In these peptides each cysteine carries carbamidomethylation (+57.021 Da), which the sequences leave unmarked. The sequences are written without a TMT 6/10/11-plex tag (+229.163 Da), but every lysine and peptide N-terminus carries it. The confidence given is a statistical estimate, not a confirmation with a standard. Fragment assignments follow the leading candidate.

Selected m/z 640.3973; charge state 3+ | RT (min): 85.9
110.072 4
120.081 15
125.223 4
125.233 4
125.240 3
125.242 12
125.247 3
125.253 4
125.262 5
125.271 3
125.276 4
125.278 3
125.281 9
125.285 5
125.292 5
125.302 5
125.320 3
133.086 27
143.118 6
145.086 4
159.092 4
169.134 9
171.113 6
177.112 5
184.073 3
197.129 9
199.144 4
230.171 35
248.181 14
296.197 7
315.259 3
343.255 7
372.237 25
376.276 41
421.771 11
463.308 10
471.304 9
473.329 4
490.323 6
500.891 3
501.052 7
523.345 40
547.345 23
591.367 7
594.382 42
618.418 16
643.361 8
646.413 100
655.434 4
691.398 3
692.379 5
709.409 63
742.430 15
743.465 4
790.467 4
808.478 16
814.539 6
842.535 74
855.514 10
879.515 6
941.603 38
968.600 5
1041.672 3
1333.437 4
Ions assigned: 120.081 (imm(F)), 143.118 (internal-VA-CO), 169.134 (internal-VP-CO), 171.113 (internal-VA), 197.129 (internal-VP), 199.144 (internal-VV), 230.171 (whole tag), 296.197 (internal-VPV), 315.259 (a1), 343.255 (b1), 376.276 (y1), 490.323 (b2), 523.345 (y2), 547.345 (b3), 594.382 (y3), 618.418 (a4), 646.413 (b4), 691.398 (y4-H2O), 692.379 (y4-NH3), 709.409 (y4), 743.465 (b5), 808.478 (y5), 814.539 (a6), 842.535 (b6), 879.515 (y6), 941.603 (b7)
Match: LFGVPVVVAVN[Deamidated]AFK [near certain]
PTMs: deamidation on N11
Elemental formula: C88[13C]8H153N17[15N]2O21
Calculated monoisotopic mass: 1918.1698 Da
Precursor error: +0.2 ppm
Bonds covered: 13 of 13
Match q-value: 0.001
Taxon: Gadus morhua
Precursor neutral mass: 1918.170 Da

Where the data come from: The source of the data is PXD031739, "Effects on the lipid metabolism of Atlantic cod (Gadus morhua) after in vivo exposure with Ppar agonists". Species of origin: Gadus morhua. The sample: material: liver. The proteins were cleaved with trypsin. Peptides were fragmented with HCD and the spectra were recorded on Q Exactive.